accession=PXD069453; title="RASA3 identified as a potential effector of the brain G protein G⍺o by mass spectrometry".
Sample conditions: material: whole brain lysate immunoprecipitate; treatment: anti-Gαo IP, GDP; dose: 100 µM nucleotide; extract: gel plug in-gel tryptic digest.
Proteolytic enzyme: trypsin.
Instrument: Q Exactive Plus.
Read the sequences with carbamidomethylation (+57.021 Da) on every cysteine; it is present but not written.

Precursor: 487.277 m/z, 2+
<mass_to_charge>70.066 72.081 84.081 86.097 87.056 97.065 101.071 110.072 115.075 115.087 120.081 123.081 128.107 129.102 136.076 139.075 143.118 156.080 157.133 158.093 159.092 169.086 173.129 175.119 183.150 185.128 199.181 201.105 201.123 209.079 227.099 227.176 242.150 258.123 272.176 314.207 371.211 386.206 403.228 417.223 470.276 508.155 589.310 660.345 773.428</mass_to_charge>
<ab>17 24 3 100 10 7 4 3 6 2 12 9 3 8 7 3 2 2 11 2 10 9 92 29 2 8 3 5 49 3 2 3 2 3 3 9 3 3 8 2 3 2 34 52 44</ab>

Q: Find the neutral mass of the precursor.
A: Neutral mass: 972.539 Da; formula: (m/z − 1.00728) × 2.

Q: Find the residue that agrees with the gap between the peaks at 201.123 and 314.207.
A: The match is leucine or isoleucine (L/I): gap 113.084, residue mass 113.084.

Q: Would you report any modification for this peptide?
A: Negative.

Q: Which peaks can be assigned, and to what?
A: 86.097 is immonium L/I, 157.133 is int LA-CO, 158.093 is y1-NH3+, 159.092 is immonium W, 173.129 is a2+, 175.119 is y1+, 185.128 is int LA, 199.181 is int LL-CO, 201.123 is b2+, 227.176 is int LL, 258.123 is int AW, 314.207 is b3+, 386.206 is y3-NH3+, 403.228 is y3+, 589.310 is y4+, 660.345 is y5+, 773.428 is y6+

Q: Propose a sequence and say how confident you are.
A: SLLAWLDR, probability 99%